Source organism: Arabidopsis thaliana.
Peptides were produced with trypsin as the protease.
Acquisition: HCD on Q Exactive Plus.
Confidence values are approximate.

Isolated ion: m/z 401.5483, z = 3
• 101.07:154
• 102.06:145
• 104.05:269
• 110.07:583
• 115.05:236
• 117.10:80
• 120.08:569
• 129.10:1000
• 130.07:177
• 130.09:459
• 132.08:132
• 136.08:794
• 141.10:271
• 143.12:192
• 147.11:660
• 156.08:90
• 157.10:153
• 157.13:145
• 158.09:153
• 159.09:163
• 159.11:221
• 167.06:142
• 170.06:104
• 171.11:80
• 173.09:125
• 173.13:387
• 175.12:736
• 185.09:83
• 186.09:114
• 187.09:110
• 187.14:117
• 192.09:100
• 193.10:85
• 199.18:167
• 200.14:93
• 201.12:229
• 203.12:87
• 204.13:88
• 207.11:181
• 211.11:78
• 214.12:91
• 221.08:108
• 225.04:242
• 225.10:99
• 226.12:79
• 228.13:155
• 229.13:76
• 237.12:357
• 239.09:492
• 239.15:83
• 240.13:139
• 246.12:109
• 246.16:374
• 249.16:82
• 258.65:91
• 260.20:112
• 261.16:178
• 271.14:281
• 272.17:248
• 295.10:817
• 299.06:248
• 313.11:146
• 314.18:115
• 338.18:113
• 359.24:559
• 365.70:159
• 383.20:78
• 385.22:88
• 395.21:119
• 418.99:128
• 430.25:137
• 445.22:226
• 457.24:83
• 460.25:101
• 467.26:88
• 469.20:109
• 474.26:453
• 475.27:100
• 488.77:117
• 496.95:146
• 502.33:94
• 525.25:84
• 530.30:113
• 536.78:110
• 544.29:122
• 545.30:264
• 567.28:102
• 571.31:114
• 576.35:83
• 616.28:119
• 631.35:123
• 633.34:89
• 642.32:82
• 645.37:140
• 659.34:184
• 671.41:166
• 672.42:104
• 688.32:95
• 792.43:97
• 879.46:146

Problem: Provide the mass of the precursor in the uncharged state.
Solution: A neutral mass of 1201.623 Da follows from (m/z − 1.00728) × 3.

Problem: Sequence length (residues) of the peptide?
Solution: 10 residues in total.

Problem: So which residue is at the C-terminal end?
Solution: R = arginine.

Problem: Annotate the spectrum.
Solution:
175.12  y1
246.16  y2
359.24  y3
474.26  y4
545.30  y5
659.34  y6
314.18  b2
445.22  b3
544.29  b4
158.09  y1-NH3
229.13  y2-NH3
457.24  y4-NH3
642.32  y6-NH3
104.05  immonium M

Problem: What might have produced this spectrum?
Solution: AK(+114.04)MVNADLAR
Probability correct: 0.99

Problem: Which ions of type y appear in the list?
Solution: y1, y2, y3, y4, y5 and y6.